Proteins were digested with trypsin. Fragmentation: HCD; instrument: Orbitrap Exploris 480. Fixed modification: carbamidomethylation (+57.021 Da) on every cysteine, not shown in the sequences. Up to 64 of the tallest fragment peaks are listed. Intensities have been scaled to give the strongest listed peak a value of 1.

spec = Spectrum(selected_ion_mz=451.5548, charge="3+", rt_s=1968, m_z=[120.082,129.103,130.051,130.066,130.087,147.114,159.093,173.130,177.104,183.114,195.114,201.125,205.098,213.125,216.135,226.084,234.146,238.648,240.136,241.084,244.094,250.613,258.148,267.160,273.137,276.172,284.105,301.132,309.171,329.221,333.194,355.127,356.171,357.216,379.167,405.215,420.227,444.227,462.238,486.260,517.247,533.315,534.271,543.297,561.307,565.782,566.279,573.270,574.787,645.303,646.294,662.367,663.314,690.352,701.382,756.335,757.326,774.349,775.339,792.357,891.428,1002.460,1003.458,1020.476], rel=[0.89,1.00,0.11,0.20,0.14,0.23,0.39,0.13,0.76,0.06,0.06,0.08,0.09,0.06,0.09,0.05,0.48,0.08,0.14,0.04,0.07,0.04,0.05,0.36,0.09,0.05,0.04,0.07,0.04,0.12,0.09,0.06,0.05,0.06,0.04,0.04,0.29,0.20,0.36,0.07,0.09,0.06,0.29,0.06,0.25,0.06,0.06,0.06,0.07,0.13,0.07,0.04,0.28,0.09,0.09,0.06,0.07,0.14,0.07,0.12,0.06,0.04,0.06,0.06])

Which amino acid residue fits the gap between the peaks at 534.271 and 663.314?
Gap of 129.043 observed, consistent with residue mass 129.043 for glutamate (E).

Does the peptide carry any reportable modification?
Modifications to report: none.

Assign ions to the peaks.
129.103 y1-H2O, 120.082 immonium F, 177.104 a2, 234.146 y2, 159.093 immonium W, 462.238 b4, 420.227 y3, 534.271 y4, 663.314 y5, 561.307 b5, 147.114 y1, 444.227 b4-H2O, 130.087 y1-NH3, 240.136 int KE-H2O, 774.349 y6-H2O, 645.303 y5-H2O, 792.357 y6, 273.137 int NW-CO, 333.194 b3, 205.098 b2, 216.135 y2-H2O, 517.247 y4-NH3, 690.352 b6, 574.787 y9++, 301.132 int NW, 244.094 int EN, 775.339 y6-NH3, 486.260 int KEVE, 646.294 y5-NH3, 543.297 b5-H2O, 566.279 y9-NH3++, 891.428 y7, 357.216 int KEV, 565.782 y9-H2O++, 1020.476 y8, 533.315 a5, 226.084 int EN-H2O, 258.148 int KE, 276.172 int FK, 405.215 int FKE, 1002.460 y8-H2O

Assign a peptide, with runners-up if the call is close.
GFKEVEENWSK, 99%

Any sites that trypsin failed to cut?
The sequence shows 1: after K3.

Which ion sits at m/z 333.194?
The signal at m/z 333.194 corresponds to b3, namely the first 3 residues (GFK), charge 1+.

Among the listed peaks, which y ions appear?
y1, y2, y3, y4, y5, y6, y7, y8 and y9.